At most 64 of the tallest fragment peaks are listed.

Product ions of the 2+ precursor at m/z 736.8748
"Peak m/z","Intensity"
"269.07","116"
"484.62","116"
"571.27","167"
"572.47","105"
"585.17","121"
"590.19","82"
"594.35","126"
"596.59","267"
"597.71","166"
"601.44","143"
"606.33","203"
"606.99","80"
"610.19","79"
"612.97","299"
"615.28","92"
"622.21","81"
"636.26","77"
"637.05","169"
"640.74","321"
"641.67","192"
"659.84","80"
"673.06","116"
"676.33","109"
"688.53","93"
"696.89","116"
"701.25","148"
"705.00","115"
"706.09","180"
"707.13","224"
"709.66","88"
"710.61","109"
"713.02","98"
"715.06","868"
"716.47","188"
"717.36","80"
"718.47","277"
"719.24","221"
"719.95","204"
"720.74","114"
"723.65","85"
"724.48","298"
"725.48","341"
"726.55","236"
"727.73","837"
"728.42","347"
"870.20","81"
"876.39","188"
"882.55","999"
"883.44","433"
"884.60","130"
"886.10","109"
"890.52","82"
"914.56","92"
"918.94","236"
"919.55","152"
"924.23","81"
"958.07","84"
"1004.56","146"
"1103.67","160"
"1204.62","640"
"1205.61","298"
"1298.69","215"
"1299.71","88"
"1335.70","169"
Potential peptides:
1) HMTVQSLTEEGLK (prob. 0.99)
Mods: none
Theoretical neutral mass: 1471.7341 Da
Error: +0.7 ppm
Explained intensity: 21%
Cleavages seen: 6 of 12
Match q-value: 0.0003
Species: Ceratopteris richardii
Assignments: 269.07 -> b(2); 676.33 -> y(6); 727.73 -> prec-H2O++; 876.39 -> y(8); 1004.56 -> y(9); 1103.67 -> y(10); 1204.62 -> y(11); 1205.61 -> y(11) iso1; 1335.70 -> y(12)

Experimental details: The specimen is from Ceratopteris richardii. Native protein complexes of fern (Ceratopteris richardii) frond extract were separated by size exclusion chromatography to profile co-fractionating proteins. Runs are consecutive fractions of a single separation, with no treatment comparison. Recorded for this sample: run type: fraction series; material: frond extract; extract: native extract, size exclusion chromatography. Protease used: trypsin. Source instrument: Orbitrap Fusion. Fragment tolerance: 0.5 m/z.